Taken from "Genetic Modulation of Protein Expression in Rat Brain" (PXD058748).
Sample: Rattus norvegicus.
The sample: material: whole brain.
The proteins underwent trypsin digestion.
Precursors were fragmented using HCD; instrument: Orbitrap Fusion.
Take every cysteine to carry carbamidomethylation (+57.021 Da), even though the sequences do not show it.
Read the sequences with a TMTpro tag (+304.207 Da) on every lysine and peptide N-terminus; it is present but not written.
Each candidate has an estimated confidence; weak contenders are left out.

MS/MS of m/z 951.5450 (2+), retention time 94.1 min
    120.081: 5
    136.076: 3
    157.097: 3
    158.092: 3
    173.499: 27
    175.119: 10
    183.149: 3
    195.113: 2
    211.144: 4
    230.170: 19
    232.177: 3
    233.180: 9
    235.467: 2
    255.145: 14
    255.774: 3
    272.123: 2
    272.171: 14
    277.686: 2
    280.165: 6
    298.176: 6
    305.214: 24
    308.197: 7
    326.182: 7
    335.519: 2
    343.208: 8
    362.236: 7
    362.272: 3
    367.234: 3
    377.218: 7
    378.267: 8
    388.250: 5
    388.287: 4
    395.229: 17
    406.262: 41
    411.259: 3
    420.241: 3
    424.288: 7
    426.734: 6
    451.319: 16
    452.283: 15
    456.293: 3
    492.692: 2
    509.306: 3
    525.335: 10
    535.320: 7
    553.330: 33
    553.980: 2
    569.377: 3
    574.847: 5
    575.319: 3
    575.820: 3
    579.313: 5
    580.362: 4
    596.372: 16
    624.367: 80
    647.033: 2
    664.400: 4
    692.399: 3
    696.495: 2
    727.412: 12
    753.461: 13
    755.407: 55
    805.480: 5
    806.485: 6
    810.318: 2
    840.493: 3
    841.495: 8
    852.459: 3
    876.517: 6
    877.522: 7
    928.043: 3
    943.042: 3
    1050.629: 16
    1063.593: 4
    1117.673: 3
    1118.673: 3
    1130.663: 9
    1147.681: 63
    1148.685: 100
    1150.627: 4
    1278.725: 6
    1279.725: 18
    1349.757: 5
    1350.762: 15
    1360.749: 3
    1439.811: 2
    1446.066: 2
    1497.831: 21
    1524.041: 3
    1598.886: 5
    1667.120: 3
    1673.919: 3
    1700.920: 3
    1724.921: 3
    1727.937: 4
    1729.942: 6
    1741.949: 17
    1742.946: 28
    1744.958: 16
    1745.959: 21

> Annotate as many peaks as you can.
175.119	y1
272.171	y2
343.208	y3
456.293	y4
569.377	y5
753.461	y7
840.493	y8
1050.629	y10
1147.681	y11
1278.725	y12
1349.757	y13
406.262	b1
553.330	b2
624.367	b3
755.407	b4
852.459	b5
158.092	y1-NH3
255.145	y2-NH3
326.182	y3-NH3
1130.663	y11-NH3
535.320	b2-H2O
378.267	a1
525.335	a2
596.372	a3
727.412	a4
183.149	int(PL-CO)
195.113	int(PP)
211.144	int(PL)
272.123	int(SPS)
280.165	int(PLS-H2O)
298.176	int(PLS)
308.197	int(PPL)
395.229	int(PPLS)
411.259	int(PSLI)
579.313	int(PPLSPS)
120.081	imm. F
305.214	cleaved tag

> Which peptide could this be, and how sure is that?
1. TFAMPPLSPSLIAPR: confident